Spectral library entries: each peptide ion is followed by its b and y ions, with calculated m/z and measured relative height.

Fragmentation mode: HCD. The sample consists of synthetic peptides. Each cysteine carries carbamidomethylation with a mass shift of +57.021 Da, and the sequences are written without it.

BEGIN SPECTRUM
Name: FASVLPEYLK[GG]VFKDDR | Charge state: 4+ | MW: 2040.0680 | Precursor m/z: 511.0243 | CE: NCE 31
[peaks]
175.119=110 (y1)
219.113=150 (b2)
290.146=210 (y2)
306.145=100 (b3)
378.880=20 (y8(3+))
405.173=50 (y3)
405.213=80 (b4)
433.235=30 (y9(3+))
508.600=750 (y11(3+))
511.275=480 (y7(2+))
518.297=110 (b5)
533.268=50 (y4)
546.295=40 (y12(3+))
567.817=270 (y8(2+))
615.350=40 (b6)
649.349=560 (y9(2+))
680.336=120 (y5)
713.870=310 (y10(2+))
744.393=200 (b7)
762.396=1000 (y11(2+))
779.405=120 (y6)
818.938=120 (y12(2+))
947.507=70 (y15(2+))
1021.543=70 (y7)
1134.627=30 (y8)
END SPECTRUM

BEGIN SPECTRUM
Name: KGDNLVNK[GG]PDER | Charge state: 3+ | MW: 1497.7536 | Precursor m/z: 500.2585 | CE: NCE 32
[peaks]
175.119=70 (y1)
258.624=180 (y4(2+))
301.151=30 (b3)
304.162=620 (y2)
379.693=70 (y5(2+))
415.194=100 (b4)
419.188=90 (y3)
436.715=30 (y6(2+))
492.267=70 (b8(2+))
516.241=1000 (y4)
528.278=270 (b5)
627.346=130 (b6)
741.389=100 (b7)
872.422=220 (y6)
971.490=30 (y7)
983.527=20 (b8)
END SPECTRUM

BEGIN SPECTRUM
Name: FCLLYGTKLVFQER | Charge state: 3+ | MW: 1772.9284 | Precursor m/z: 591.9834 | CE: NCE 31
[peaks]
175.119=70 (y1)
304.162=20 (y2)
308.106=510 (b2)
421.190=180 (b3)
432.220=90 (y3)
460.272=50 (y7(2+))
510.795=30 (y8(2+))
534.274=30 (b4)
539.306=180 (y9(2+))
579.289=310 (y4)
620.838=620 (y10(2+))
677.380=560 (y11(2+))
678.357=440 (y5)
733.922=1000 (y12(2+))
791.441=280 (y6)
813.937=390 (y13(2+))
919.536=80 (y7)
1020.584=40 (y8)
1077.605=120 (y9)
1240.668=80 (y10)
1353.753=20 (y11)
END SPECTRUM

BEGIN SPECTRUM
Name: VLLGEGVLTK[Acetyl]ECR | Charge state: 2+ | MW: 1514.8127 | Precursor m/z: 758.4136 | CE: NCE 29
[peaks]
175.119=30 (y1)
213.160=740 (b2)
326.244=70 (b3)
335.150=130 (y2)
383.265=70 (b4)
464.192=150 (y3)
512.308=80 (b5)
567.285=20 (y9(2+))
569.329=100 (b6)
595.795=60 (y10(2+))
634.298=240 (y4)
652.337=280 (y11(2+))
668.398=100 (b7)
708.879=50 (y12(2+))
735.345=630 (y5)
781.482=20 (b8)
848.429=980 (y6)
947.498=240 (y7)
1004.519=810 (y8)
1133.562=260 (y9)
1190.583=1000 (y10)
1303.667=530 (y11)
END SPECTRUM